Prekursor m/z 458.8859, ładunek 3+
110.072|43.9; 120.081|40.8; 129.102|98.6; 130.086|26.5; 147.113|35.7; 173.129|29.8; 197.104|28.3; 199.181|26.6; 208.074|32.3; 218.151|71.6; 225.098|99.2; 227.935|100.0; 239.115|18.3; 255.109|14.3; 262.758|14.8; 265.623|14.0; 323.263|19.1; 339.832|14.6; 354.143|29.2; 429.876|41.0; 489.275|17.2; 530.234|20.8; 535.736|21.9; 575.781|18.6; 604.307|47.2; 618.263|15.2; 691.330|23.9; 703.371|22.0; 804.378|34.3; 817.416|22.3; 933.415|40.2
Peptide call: SHEGFNVDRDAK (very high, 99%)
Modifications: none
Formula: C57H87N19O21
Precursor error: +2.5 ppm
Backbone bonds with an ion: 9 of 11
Source protein: Annexin (ANXA13, A0A0P6K1H0)
Position in protein: 10-21
Protein's organism: Heterocephalus glaber
Precursor neutral mass: 1373.636 Da
Residues whose order the peaks leave open: G4-F5, R9-D10
Ions assigned: 110.07 [Imm-H] | 120.08 [Imm-F] | 129.10 [y1-H2O] | 130.09 [y1-NH3] | 147.11 [y1] | 197.10 [a2] | 218.15 [y2] | 225.10 [b2] | 354.14 [b3] | 429.88 [y11 3+] | 489.28 [y4] | 575.78 [y10 2+] | 604.31 [y5] | 703.37 [y6] | 817.42 [y7]

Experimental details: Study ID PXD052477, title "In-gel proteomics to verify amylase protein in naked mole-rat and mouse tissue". Organisms in this study: Mus musculus and Heterocephalus glaber. Conditions of this sample: extract: in-gel tryptic digest. Protease used: trypsin. Fragmentation by HCD; spectra measured on Orbitrap Exploris 480.